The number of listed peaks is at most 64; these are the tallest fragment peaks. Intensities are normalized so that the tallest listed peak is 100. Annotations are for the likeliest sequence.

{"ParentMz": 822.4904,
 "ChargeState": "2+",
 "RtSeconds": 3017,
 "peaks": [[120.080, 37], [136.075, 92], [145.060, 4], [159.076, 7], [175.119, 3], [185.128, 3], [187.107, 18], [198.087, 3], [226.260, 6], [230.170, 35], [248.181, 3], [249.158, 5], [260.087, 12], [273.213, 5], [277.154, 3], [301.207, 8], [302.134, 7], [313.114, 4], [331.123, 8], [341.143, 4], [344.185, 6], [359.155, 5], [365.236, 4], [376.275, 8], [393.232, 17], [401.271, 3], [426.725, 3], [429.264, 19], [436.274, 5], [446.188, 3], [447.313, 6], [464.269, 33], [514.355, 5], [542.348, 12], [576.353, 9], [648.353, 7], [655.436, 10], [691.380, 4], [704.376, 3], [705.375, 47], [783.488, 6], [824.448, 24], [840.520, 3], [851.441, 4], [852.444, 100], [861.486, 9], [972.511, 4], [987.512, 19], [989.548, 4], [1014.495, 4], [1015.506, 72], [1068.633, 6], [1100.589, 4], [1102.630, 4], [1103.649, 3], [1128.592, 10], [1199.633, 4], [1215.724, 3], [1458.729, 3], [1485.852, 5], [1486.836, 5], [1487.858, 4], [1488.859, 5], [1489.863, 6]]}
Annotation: 376.28 y1 +K[TMT6plex]; 447.31 y2 +A; 576.35 y3 +E; 691.38 y4 +D; 861.49 y6 +GL; 989.55 y7 +Q; 1102.63 y8 +L; 1215.72 y9 +L; 301.21 b1 +[TMT6plex]-A; 429.26 b2 +Q; 542.35 b3 +L; 655.44 b4 +L; 783.49 b5 +Q; 840.52 b6 +G; 1068.63 b8 +LD; 972.51 y7-NH3; 273.21 a1; 401.27 a2; 514.36 a3; 230.17 tag ion
Best hit: [TMT6plex]-AQLLQGLDEAK[TMT6plex] 99%
Mods: a TMT 6/10/11-plex tag on the N-terminus and a TMT 6/10/11-plex tag on K11
Molecular formula: C67[13C]8H128N16[15N]2O22
Error: +0.2 ppm
Intensity explained: 21%
Measured neutral mass: 1642.966 Da
Residues the ladder does not order: none

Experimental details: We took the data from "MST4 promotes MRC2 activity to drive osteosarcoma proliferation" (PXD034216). The biological source of the sample is Homo sapiens. Conditions of this sample: strain: SaOS-2; material: osteosarcoma cells; tmt mix: MST4 overexpression and empty vector control, three replicates each. Proteolytic enzyme: trypsin. The instrument in this experiment was Orbitrap Fusion; ions were fragmented by HCD.